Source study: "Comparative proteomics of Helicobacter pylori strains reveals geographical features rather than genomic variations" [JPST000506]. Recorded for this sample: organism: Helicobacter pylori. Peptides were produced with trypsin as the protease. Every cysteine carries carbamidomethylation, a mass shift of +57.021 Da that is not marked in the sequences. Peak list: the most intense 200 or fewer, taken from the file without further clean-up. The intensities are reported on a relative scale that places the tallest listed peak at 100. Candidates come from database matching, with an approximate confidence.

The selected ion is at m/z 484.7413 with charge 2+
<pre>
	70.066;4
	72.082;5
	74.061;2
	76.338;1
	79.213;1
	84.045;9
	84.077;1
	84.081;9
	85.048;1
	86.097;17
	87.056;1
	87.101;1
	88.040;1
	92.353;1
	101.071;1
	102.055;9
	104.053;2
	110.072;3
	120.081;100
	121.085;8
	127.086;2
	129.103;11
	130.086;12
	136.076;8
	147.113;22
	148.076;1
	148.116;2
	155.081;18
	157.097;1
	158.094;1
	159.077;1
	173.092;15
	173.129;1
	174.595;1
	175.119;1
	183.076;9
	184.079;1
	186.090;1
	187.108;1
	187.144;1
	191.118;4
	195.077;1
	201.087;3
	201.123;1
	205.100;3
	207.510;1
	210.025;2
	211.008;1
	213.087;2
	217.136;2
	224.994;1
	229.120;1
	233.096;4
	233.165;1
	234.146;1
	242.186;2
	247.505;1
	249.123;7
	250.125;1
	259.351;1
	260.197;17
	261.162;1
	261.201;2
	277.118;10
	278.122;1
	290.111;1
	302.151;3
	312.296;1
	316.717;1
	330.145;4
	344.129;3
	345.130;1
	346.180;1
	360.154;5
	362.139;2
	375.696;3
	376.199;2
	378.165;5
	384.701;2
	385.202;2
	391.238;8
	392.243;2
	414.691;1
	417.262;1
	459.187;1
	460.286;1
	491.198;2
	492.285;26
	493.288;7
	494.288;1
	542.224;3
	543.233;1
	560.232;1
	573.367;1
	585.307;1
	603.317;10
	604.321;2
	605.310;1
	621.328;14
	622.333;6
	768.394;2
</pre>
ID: EAFETMLK, 0.99
Mods: none; Formula: C43H69N9O14S; Matched intensity: 83%; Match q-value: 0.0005; Measured neutral mass: 967.468 Da; Residues the ladder does not order: E1-A2
Labelled peaks: {"147.113": "y1", "260.197": "y2", "391.238": "y3", "492.285": "y4", "621.328": "y5", "768.394": "y6", "384.701": "y6(2+)", "201.087": "b2", "129.103": "y1-H2O", "130.086": "y1-NH3", "242.186": "y2-H2O", "603.317": "y5-H2O", "375.696": "y6-H2O(2+)", "183.076": "b2-H2O", "330.145": "b3-H2O", "459.187": "b4-H2O", "560.232": "b5-H2O", "102.055": "a1", "173.092": "a2", "205.100": "TM-CO internal", "233.096": "TM internal", "249.123": "FE-CO internal", "277.118": "FE internal", "344.129": "ETM-H2O internal", "346.180": "TML internal", "360.154": "FET-H2O internal", "362.139": "ETM internal", "378.165": "FET internal", "74.061": "imm. T", "84.045": "imm. E-H2O", "84.081": "imm. K-NH3", "86.097": "imm. L/I", "104.053": "imm. M", "120.081": "imm. F", "85.048": "imm. E-H2O+i", "87.101": "imm. L/I+i", "121.085": "imm. F+i", "148.116": "y1+i", "184.079": "b2-H2O+i", "250.125": "FE-CO internal+i", "261.201": "y2+i", "278.122": "FE internal+i", "345.130": "ETM-H2O internal+i", "376.199": "y6-H2O(2+)+i", "385.202": "y6(2+)+i", "392.243": "y3+i", "493.288": "y4+i", "494.288": "y4+2i", "604.321": "y5-H2O+i", "622.333": "y5+i"}